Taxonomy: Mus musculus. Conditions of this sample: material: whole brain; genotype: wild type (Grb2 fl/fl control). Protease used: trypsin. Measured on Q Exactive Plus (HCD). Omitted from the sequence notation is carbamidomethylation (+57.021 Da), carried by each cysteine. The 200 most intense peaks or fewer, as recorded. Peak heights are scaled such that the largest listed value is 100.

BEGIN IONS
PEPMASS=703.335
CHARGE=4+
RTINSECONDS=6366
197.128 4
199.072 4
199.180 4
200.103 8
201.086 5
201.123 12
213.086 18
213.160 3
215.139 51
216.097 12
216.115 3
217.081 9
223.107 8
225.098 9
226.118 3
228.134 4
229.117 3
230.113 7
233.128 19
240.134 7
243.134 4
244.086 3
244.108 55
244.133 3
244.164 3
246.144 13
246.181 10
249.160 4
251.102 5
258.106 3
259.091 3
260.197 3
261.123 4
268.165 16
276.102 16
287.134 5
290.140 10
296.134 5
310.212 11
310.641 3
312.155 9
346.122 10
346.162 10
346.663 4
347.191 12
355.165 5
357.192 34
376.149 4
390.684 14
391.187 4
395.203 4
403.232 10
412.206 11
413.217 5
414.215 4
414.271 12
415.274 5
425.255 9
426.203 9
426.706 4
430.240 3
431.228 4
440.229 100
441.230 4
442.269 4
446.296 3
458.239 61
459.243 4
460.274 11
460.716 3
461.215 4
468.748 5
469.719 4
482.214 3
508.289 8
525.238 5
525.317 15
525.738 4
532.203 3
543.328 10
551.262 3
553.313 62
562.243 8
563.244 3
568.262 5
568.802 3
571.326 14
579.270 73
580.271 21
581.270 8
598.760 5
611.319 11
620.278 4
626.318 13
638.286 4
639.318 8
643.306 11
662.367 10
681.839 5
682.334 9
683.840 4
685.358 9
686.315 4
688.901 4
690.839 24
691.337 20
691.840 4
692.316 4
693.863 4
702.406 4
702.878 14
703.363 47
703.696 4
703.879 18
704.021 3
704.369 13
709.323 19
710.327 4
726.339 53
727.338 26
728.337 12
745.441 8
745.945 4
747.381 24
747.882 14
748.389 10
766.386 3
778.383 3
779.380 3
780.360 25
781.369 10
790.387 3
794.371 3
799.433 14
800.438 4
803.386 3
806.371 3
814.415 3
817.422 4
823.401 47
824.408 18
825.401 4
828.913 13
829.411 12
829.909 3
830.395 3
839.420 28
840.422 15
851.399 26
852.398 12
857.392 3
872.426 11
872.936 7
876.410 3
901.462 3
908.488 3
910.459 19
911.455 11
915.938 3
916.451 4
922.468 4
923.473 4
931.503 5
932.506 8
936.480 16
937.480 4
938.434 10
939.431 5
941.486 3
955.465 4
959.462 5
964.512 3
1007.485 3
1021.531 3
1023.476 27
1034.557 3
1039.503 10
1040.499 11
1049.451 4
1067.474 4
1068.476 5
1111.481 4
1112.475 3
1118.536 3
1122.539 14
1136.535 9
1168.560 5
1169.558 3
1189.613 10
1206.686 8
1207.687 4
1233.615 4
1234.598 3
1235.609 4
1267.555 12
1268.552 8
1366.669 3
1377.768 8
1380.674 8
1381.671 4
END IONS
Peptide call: IGPYPDYSSSSYIEDSIHHTDSIVK
Certainty: very high, 99%
Other possibilities: none close
Mods: none; From protein: Bone morphogenetic protein receptor type-2 (Bmpr2, O35607); Taxon: Mus musculus; Order not shown by the fragments: I1-P3, P5-D6, S16-I17, T20-D21, S22-I23, V24-K25
Annotated peaks: y4-NH3(2+) 215.139 | y13(2+) 747.381 | y12(2+) 690.839 | y12(2+) 13C 691.337 | b3 268.165 | y8 936.480 | y13(2+) 13C 747.882 | y7 799.433 | y11(2+) 626.318 | y14(2+) 828.913 | y14(2+) 13C 829.411 | y15(2+) 872.426 | b6 643.306 | a4 403.232 | y13(2+) 13C2 748.389 | y2 246.181 | y6 662.367 | y12-NH3(2+) 682.334 | y12 1380.674 | y15(2+) 13C 872.936 | y8(2+) 468.748 | b4-H2O 413.217 | y12-H2O(2+) 681.839 | b10 13C 1068.476 | y17(2+) 959.462 | b10-H2O 1049.451 | y12(2+) 13C2 691.840 | b10 1067.474 | y12 13C 1381.671 | y11-H2O 1233.615 | y7 13C 800.438 | b4 431.228 | y11-NH3 13C 1235.609 | y8 13C 937.480 | y4 446.296 | y16(2+) 915.938 | y11-NH3 1234.598 | b7 806.371 | y14(2+) 13C2 829.909 | y10(2+) 568.802